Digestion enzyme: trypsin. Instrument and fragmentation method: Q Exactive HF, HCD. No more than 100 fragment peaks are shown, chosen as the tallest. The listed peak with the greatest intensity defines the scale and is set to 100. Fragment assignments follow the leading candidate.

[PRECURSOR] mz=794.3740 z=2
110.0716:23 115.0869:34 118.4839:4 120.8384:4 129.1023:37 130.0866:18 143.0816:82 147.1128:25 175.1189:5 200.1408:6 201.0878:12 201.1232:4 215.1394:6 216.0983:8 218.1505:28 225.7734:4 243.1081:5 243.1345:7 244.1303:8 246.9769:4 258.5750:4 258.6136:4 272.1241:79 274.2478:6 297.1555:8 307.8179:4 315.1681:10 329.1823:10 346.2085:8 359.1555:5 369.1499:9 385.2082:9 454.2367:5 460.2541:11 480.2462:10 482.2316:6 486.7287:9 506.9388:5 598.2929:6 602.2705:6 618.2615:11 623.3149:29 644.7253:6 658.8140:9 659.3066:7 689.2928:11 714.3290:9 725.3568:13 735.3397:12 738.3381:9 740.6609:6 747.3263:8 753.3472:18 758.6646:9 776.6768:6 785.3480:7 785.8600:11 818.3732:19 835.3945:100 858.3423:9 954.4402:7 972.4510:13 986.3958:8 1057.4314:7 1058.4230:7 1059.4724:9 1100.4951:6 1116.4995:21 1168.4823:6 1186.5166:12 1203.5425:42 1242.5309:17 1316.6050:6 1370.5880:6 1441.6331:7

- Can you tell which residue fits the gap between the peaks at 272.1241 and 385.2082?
  The residue mass of leucine or isoleucine (L/I) is 113.0841, which matches the gap of 113.0841.

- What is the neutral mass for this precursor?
  A neutral mass of 1586.733 Da follows from (m/z − 1.00728) × 2.

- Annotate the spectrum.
  147.1128 y1 | 218.1505 y2 | 346.2085 y3 | 460.2541 y4 | 623.3149 y5 | 738.3381 y6 | 835.3945 y7 | 972.4510 y8 | 486.7287 y8²⁺ | 1059.4724 y9 | 1116.4995 y10 | 1203.5425 y11 | 602.2705 y11²⁺ | 1316.6050 y12 | 658.8140 y12²⁺ | 143.0816 b2 | 272.1241 b3 | 385.2082 b4 | 753.3472 b8 | 1242.5309 b12 | 1370.5880 b13 | 1441.6331 b14 | 129.1023 y1-H2O | 130.0866 y1-NH3 | 200.1408 y2-H2O | 201.1232 y2-NH3 | 329.1823 y3-NH3 | 818.3732 y7-NH3 | 954.4402 y8-H2O | 1186.5166 y11-NH3 | 714.3290 y13-H2O²⁺ | 454.2367 b5-H2O | 598.2929 b7-H2O | 735.3397 b8-H2O | 115.0869 a2 | 244.1303 a3 | 725.3568 a8 | 785.8600 p-NH3²⁺ | 201.0878 AE internal | 215.1394 EL-CO internal | 243.1081 NQ internal | 243.1345 EL internal | 369.1499 SGSH internal | 689.2928 PDYNQA internal | 110.0716 H immonium

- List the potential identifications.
  AAELSGSHPDYNQAK [99%]

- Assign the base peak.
  What appears at m/z 835.3945 is y7, namely the last 7 residues (PDYNQAK), charge 1+.

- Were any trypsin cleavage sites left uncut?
  Zero.

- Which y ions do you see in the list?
  y1, y2, y3, y4, y5, y6, y7, y8, y9, y10, y11 and y12.

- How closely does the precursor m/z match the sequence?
  m/z calculated: 794.3735. Resulting error: +0.6 ppm.